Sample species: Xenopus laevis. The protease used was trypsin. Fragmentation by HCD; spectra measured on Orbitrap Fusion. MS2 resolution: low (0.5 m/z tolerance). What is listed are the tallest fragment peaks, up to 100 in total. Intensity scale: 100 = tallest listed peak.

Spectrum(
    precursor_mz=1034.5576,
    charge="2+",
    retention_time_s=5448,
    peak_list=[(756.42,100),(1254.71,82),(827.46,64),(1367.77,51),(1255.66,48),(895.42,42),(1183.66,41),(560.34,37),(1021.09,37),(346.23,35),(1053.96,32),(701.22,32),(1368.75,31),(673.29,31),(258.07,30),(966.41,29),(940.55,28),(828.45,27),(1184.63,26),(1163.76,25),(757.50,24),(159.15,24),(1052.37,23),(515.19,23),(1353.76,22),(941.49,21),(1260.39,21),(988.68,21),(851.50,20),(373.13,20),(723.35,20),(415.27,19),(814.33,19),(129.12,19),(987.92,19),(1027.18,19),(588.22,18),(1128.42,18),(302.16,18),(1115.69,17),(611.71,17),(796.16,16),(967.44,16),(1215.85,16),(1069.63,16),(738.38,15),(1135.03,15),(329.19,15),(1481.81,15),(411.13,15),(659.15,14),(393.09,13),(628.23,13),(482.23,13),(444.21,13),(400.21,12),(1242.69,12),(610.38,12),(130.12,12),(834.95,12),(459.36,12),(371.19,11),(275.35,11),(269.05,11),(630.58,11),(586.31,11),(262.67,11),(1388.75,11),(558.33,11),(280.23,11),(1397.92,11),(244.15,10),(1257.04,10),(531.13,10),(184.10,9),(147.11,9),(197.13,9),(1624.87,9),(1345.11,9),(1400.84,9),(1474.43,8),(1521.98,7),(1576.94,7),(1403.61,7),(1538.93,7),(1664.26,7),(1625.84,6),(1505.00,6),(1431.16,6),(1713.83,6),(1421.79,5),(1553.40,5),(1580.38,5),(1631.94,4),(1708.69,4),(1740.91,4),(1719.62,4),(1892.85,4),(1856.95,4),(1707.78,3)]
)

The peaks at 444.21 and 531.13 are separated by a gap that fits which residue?
The gap equals 86.92 and corresponds to serine (S), which has a residue mass of 87.03.

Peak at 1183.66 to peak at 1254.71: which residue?
It works out to 71.05, which fits alanine (A) (residue mass 71.04).

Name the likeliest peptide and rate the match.
AAWDSGLIANEIAPVTIAQK
ID confidence: 0.99

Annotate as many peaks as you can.
129.12 → y1-H2O+
147.11 → y1+
159.15 → imm W
329.19 → b3+
346.23 → y3+
444.21 → b4+
459.36 → y4+
531.13 → b5+
560.34 → y5+
588.22 → b6+
673.29 → a7+
701.22 → b7+
738.38 → y7-H2O+
756.42 → y7+
757.50 → y7+ isotope
814.33 → b8+
827.46 → y8+
828.45 → y8+ isotope
940.55 → y9+
941.49 → y9+ isotope
1069.63 → y10+
1128.42 → b11+
1183.66 → y11+
1184.63 → y11+ isotope
1254.71 → y12+
1255.66 → y12+ isotope
1367.77 → y13+
1368.75 → y13+ isotope
1624.87 → y16+
1625.84 → y16+ isotope

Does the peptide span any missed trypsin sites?
There are none.

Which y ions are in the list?
y1, y3, y4, y5, y7, y8, y9, y10, y11, y12, y13 and y16.

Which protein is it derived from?
Acetyl-CoA acetyltransferase A, mitochondrial (acat1-a, Q6NU46), residues 217 to 236; it is shared, with other genes numbering 2.

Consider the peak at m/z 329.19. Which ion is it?
m/z 329.19 is due to b3+, that is, the first 3 residues (AAW), charge 1+.